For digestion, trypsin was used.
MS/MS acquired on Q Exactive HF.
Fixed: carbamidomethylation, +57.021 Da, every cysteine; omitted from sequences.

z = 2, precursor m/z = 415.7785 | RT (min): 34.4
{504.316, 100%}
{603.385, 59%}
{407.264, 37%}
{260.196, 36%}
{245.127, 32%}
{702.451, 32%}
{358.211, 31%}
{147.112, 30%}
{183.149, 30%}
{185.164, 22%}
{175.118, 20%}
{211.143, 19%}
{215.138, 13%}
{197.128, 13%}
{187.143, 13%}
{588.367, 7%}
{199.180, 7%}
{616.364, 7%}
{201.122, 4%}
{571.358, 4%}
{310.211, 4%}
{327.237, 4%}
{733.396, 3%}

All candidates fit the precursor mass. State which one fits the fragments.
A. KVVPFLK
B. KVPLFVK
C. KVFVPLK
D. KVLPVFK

Option A.

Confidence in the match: confident
Fragment annotation:
147.112  y1
197.128  internal-VP
211.143  b2-17
245.127  internal-PF
260.196  y2
310.211  b3-17
327.237  b3
358.211  internal-PFL
407.264  y3
504.316  y4
571.358  b5
603.385  y5
702.451  y6